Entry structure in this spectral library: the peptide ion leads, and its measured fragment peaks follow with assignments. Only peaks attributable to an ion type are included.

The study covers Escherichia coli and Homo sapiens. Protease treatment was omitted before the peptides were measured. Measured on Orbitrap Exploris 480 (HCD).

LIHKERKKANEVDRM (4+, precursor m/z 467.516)
110.071 30 H immonium
199.180 38 a2
227.176 5 b2
306.160 6 y2
410.973 8 y13++++
411.221 11 y13++++ isotope
421.186 17 y3
501.938 11 y12+++
502.274 12 y12+++ isotope
520.253 12 y4
547.628 100 y13+++
585.318 24 y14+++
649.294 4 y5
688.356 8 y11++
752.410 17 y12++
834.373 4 y7
Match probability: 99%

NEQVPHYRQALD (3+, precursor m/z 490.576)
110.071 19 H immonium
134.045 31 y1
136.076 10 Y immonium
216.098 25 a2
226.083 12 b2-H2O
227.065 10 b2-NH3
235.119 16 internal-PH
240.098 14 internal-EQ-H2O
244.093 13 b2
247.130 10 y2
258.109 12 internal-EQ
451.728 48 y7++
500.253 95 y8++
549.789 21 y9++
602.325 15 y5
605.305 26 y10-NH3++
753.379 18 internal-PHYRQA
765.389 49 y6
902.446 23 y7
999.499 100 y8
Match probability: 99%